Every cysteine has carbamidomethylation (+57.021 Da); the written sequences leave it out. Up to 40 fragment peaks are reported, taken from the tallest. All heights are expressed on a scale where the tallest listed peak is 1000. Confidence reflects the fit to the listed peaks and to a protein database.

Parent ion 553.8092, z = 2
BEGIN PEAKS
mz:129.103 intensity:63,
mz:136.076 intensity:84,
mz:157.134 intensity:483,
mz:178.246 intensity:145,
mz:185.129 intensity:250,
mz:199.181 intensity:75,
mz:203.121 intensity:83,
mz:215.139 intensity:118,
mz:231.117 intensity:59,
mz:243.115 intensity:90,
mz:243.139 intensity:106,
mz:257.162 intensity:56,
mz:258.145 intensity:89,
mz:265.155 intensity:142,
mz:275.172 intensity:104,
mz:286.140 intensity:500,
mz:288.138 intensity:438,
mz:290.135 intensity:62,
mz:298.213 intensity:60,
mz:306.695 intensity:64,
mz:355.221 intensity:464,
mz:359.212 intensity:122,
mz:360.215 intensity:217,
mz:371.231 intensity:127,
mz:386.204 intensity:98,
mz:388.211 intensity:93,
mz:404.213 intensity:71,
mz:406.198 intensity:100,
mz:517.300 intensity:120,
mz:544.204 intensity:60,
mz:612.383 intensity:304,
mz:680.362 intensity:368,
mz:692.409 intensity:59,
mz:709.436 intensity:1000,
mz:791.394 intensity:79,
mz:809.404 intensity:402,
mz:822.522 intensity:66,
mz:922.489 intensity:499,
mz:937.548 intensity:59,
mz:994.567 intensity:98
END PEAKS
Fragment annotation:
y(2)	275.172
y(3)	404.213
y(4)	517.300
y(5)	680.362
y(6)	809.404
y(7)	922.489
b(2)	185.129
b(3)	298.213
y(1)-H2O	129.103
y(2)-H2O	257.162
y(2)-NH3	258.145
y(3)-H2O	386.204
y(6)-H2O	791.394
a(2)	157.134
internal-LEY	406.198
imm(Y)	136.076
Matches:
#1 ALLEYLEQK (99%)
Precursor mass error: +1.7 ppm
Intensity explained: 39%
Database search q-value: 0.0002
Observed mass: 1105.604 Da
Specificity: one end was not made by the enzyme

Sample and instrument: Source organism: Moorella thermoacetica ATCC 39073. Sample details: strain: ATCC 39073. Proteolytic enzyme: trypsin. Instrument used: Orbitrap Fusion Lumos. Fragmentation used: HCD.